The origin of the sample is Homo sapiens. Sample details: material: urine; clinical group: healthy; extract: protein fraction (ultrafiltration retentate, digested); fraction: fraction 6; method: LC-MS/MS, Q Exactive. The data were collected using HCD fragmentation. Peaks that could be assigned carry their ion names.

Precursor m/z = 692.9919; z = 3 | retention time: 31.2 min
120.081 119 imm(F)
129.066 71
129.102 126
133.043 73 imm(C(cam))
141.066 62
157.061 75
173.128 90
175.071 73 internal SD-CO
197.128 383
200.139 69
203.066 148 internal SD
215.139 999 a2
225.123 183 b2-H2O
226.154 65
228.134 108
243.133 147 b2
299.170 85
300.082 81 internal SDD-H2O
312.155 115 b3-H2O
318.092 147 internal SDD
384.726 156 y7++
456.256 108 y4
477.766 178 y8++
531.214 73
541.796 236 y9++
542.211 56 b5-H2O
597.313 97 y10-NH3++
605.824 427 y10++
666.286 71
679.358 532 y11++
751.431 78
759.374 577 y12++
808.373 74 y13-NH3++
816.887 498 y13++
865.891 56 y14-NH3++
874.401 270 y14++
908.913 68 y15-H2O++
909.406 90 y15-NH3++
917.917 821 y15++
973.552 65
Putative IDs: {"ELSDDC[Carbamidomethyl]FQQWGVRPRPS": "99%"}
Molecular formula: C89H133N27O29S; Calculated monoisotopic mass: 2075.9483 Da; Precursor mass error: +2.7 ppm; Protein: Lysosomal Pro-X carboxypeptidase (PRCP, P42785); Protein's organism: Homo sapiens; Order not fixed by the main ion series: E1-L2, G11-R13, P14-S17